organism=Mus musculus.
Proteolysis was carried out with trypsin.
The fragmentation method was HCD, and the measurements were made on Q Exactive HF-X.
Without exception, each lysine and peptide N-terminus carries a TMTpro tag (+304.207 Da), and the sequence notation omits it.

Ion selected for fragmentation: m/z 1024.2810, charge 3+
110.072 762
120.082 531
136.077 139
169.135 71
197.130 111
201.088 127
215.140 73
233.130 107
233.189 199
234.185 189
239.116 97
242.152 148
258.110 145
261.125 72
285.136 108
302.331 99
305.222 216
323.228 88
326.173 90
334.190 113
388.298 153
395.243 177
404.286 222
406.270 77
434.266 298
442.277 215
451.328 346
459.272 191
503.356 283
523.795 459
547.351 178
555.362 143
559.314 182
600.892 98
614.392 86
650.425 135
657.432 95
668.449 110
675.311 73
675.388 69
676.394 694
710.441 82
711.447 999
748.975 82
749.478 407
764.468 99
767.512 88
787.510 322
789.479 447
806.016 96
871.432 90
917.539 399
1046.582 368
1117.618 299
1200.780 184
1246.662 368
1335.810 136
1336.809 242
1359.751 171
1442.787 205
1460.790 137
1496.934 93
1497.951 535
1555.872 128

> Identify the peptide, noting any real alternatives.
* ELELQEAELTLPSLGKPYK (99%)

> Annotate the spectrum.
136.08,imm. Y
197.13,int(LT-H2O)
201.09,int(EA)
215.14,int(LT)
233.13,int(PY-CO)
242.15,int(LQ)
258.11,int(QE)
261.13,int(PY)
406.27,a1
434.27,b1
451.33,y1
547.35,b2
600.89,y5++
614.39,y2
657.43,y6++
676.39,b3
711.45,y3
749.48,y8++
787.51,int(PSLGK)
789.48,b4
806.02,y9++
917.54,b5
1046.58,b6
1117.62,b7
1200.78,y5
1246.66,b8
1359.75,b9
1442.79,b10-H2O
1460.79,b10
1497.95,y8
1555.87,b11-H2O

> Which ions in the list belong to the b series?
b1, b2, b3, b4, b5, b6, b7, b8, b9 and b10.

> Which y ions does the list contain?
y1, y2, y3, y5, y6, y8 and y9.

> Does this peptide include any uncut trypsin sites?
Zero missed sites.

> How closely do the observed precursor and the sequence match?
Taking 1024.2667 as the calculated m/z, the error equals +13.9 ppm.